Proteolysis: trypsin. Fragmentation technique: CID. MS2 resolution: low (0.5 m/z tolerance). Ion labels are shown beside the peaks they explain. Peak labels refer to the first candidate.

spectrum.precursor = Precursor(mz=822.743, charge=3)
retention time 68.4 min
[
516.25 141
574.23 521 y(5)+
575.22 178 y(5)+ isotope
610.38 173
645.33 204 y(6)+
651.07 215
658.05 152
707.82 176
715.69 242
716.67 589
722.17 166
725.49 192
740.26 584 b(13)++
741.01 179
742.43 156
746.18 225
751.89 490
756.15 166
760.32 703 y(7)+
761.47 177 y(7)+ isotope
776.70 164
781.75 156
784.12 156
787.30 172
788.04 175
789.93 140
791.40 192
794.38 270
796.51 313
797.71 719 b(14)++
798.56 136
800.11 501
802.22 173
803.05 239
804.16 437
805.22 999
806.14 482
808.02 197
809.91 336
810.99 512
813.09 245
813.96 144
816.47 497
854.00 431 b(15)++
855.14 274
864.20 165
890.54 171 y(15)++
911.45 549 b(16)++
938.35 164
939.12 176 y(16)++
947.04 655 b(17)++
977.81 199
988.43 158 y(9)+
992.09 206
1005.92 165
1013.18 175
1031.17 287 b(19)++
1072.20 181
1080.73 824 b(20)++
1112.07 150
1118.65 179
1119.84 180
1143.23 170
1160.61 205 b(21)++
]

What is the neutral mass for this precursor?
2465.207 Da [(m/z − 1.00728) × 3].

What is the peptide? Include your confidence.
NPALGHPIEYIC(cam)LDLDAPAVC(cam)K
How sure: 0.99

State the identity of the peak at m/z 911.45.
The peak at m/z 911.45 belongs to b(16)++, i.e. the first 16 residues (NPALGHPIEYICLDLD), charge 2+.

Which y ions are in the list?
y5, y6, y7, y9, y15 and y16.